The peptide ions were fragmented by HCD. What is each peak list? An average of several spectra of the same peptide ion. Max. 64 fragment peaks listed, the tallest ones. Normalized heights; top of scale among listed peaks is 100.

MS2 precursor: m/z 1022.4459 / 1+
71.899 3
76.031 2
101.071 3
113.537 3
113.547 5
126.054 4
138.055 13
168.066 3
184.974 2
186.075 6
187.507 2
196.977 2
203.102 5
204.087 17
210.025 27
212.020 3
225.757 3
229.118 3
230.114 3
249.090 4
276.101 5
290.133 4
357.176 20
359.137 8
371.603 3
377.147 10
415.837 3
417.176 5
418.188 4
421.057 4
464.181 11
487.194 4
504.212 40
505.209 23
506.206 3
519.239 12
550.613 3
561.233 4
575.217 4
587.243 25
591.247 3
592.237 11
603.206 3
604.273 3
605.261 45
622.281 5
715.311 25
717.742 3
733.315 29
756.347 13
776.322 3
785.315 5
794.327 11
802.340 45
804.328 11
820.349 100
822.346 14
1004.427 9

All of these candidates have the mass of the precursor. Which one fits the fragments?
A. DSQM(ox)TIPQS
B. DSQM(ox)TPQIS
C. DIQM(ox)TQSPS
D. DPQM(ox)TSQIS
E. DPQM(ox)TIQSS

C, which is DIQM(ox)TQSPS.

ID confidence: 99%
Fragment matches:
820.35 → b7
802.34 → b7-H2O
605.26 → b5
504.21 → b4
733.32 → b6
715.31 → b6-H2O
587.24 → b5-H2O
505.21 → int QM(ox)TQ
357.18 → b3
756.35 → b7-CH4SO
519.24 → y5
464.18 → int M(ox)TQS
794.33 → y7
377.15 → int QM(ox)T
1004.43 → p-H2O
359.14 → int QM(ox)T-H2O
203.10 → y2
276.10 → int QM(ox)
418.19 → y4
249.09 → int M(ox)T
290.13 → y3
230.11 → int TQ
101.07 → Q immonium
776.32 → y7-H2O
229.12 → b2
506.21 → int QM(ox)TQ iso1